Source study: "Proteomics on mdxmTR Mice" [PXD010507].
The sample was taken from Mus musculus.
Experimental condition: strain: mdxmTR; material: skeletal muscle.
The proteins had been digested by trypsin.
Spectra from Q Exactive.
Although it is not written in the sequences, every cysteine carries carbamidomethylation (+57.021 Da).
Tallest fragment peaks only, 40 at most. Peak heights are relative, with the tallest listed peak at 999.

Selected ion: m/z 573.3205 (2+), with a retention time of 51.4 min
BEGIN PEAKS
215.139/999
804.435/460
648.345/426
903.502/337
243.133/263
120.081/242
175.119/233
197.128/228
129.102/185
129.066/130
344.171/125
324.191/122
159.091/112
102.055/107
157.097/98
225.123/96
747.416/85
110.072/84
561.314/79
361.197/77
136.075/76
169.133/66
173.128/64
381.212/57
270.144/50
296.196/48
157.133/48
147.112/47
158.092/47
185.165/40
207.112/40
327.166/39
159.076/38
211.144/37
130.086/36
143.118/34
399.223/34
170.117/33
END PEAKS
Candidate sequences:
* EIVGVSTVWR	high, 99%
Share of listed intensity explained: 74%; Backbone bonds with an ion: 7 of 9; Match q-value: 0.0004; Protein's organism: Mus musculus; Neutral mass: 1144.626 Da
Fragment matches:
  215.139 a2+
  804.435 y7+
  648.345 y5+
  903.502 y8+
  243.133 b2+
  175.119 y1+
  129.102 internal VG-CO
  344.171 y2-NH3+
  324.191 b3-H2O+
  159.091 W immonium
  102.055 a1+
  157.097 internal VG
  225.123 b2-H2O+
  747.416 y6+
  561.314 y4+
  361.197 y2+
  381.212 b4-H2O+
  158.092 y1-NH3+
  399.223 b4+